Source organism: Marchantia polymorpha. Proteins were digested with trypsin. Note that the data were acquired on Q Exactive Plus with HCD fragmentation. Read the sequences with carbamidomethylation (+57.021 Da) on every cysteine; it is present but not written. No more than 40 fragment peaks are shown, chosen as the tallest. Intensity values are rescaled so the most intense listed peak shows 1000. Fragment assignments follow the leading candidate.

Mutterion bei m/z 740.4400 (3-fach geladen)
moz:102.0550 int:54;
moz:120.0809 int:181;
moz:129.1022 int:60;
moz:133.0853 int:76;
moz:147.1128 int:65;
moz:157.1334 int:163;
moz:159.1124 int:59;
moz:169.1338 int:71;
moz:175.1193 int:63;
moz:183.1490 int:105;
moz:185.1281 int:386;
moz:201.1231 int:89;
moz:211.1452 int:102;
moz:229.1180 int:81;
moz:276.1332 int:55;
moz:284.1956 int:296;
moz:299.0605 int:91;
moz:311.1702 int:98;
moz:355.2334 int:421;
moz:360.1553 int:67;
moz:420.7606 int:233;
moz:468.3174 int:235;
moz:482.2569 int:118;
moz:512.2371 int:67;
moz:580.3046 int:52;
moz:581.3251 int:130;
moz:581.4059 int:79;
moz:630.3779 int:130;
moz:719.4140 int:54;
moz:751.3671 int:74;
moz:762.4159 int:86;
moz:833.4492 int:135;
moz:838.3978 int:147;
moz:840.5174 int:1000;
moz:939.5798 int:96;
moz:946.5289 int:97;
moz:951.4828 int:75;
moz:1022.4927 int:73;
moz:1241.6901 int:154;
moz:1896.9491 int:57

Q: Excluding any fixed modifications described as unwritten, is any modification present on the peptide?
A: No, nothing to report.

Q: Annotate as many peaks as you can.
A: y1 +K = 147.1128, y6 = 630.3779, y8 +PI = 840.5174, y8++ = 420.7606, y9 +V = 939.5798, y12 +NST = 1241.6901, y14++ +PV = 719.4140, b2 +AI = 185.1281, b3 +V = 284.1956, b4 +A = 355.2334, b5 +I = 468.3174, b6 +I = 581.4059, y1-H2O = 129.1022, a2 = 157.1334, int(PI-CO) = 183.1490, int(IS) = 201.1231, int(PI) = 211.1452, int(EV) = 229.1180, int(NPV) = 311.1702, int(PIAAE) = 482.2569, int(PIAAEV) = 581.3251, imm. E = 102.0550

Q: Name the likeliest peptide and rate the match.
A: AIVAIISNPVNSTVPIAAEVLK
Certainty: very high, 99%